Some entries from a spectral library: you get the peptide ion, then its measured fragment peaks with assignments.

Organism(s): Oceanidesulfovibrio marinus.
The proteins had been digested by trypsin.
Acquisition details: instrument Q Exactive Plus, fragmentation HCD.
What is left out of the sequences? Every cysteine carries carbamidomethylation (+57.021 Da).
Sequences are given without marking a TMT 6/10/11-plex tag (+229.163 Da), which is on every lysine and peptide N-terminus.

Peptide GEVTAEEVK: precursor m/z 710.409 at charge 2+
```text
114.4059 ... 3,
120.0808 ... 6,
133.0426 ... 9,
155.1258 ... 4,
159.1329 ... 4,
173.1491 ... 11,
176.1592 ... 7,
177.5963 ... 19,
177.6063 ... 17,
177.7214 ... 9,
177.7309 ... 9,
188.1589 ... 5,
204.0862 ... 5,
220.3189 ... 5,
220.3288 ... 6,
220.3379 ... 7,
220.3472 ... 8,
230.1698 ... 100 <cleaved tag>,
238.2245 ... 4,
248.1803 ... 5,
287.1908 ... 15 <b1>,
301.2071 ... 6,
301.6726 ... 7,
314.3895 ... 4,
320.1236 ... 4,
321.1263 ... 4,
358.7497 ... 3,
376.2749 ... 80 <y1>,
388.2384 ... 12 <a2>,
404.5674 ... 3,
416.2326 ... 59 <b2>,
416.2614 ... 5,
454.1700 ... 3,
455.2220 ... 4,
465.2728 ... 4,
475.3431 ... 47 <y2>,
487.3051 ... 20 <a3>,
513.8210 ... 5,
515.3018 ... 36 <b3>,
572.3230 ... 4,
578.3555 ... 11,
595.8505 ... 12,
596.3530 ... 42,
604.3855 ... 34 <y3>,
616.3501 ... 26 <b4>,
636.2947 ... 4,
677.8792 ... 18,
678.3196 ... 9,
680.8531 ... 5,
687.3839 ... 23 <b5>,
688.3958 ... 29,
688.7211 ... 6,
693.3822 ... 15,
700.8931 ... 5,
701.4027 ... 42 <parent-H2O++>,
702.3953 ... 5,
706.3276 ... 7,
733.4285 ... 23 <y4>,
788.4260 ... 4,
804.4661 ... 20 <y5>,
816.4308 ... 32 <b6>,
905.5153 ... 43 <y6>,
917.4774 ... 4 <a7>,
945.4698 ... 43 <b7>,
1004.5831 ... 18 <y7>,
1044.5454 ... 26 <b8>,
1062.5466 ... 9,
1133.6104 ... 5,
1190.5133 ... 5,
1190.6436 ... 23,
1244.6631 ... 5,
1247.6761 ... 8,
1261.6838 ... 46,
1262.6808 ... 54,
1264.6917 ... 30,
1265.6903 ... 69,
1369.4854 ... 4
```
Estimated confidence: 99%

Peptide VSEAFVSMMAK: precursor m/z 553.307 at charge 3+
```text
104.0492 ... 1,
104.0533 ... 44 <M immonium>,
120.0810 ... 60 <F immonium>,
143.0815 ... 8,
159.1128 ... 1 <internal-VS-CO>,
169.0971 ... 9 <internal-VS-H2O>,
175.0898 ... 1 <internal-MA-CO>,
187.0897 ... 4,
187.1076 ... 5 <internal-VS>,
191.0848 ... 12 <internal-SM-CO>,
203.0848 ... 2 <internal-MA>,
219.0797 ... 8 <internal-SM>,
219.1490 ... 2,
220.4082 ... 4,
230.1701 ... 12 <cleaved tag>,
235.0932 ... 4 <internal-MM-CO>,
263.0877 ... 2 <internal-MM>,
265.6786 ... 1,
289.6799 ... 6 <y3++>,
300.1374 ... 1,
301.2433 ... 1 <a1>,
308.6785 ... 3,
316.1653 ... 8 <internal-FVS-H2O>,
329.2384 ... 5 <b1>,
334.1757 ... 1 <internal-FVS>,
350.1208 ... 1 <internal-SMM>,
375.2732 ... 2,
376.2753 ... 52 <y1>,
382.2129 ... 6,
416.2704 ... 2 <b2>,
431.7472 ... 6,
446.3093 ... 4,
447.3126 ... 100 <y2>,
452.2603 ... 1,
466.2581 ... 9,
475.2635 ... 9,
493.7792 ... 2,
545.3132 ... 14 <b3>,
560.3445 ... 1 <y3-H2O>,
577.3505 ... 2,
578.3533 ... 67 <y3>,
580.3525 ... 2,
588.3558 ... 3 <a4>,
598.3401 ... 1 <b4-H2O>,
615.3464 ... 3,
616.3502 ... 63 <b4>,
709.3937 ... 15 <y4>,
735.4238 ... 8 <a5>,
745.4092 ... 1 <b5-H2O>,
762.4170 ... 3,
763.4190 ... 73 <b5>,
778.4174 ... 2 <y5-H2O>,
796.4259 ... 24 <y5>,
832.4390 ... 1,
834.4865 ... 1 <a6>,
862.4874 ... 12 <b6>,
895.4939 ... 2 <y6>,
921.5245 ... 1 <a7>,
931.5093 ... 25 <b7-H2O>,
949.5193 ... 17 <b7>,
1062.5515 ... 2 <b8-H2O>,
1080.5582 ... 2 <b8>
```
Estimated confidence: 99%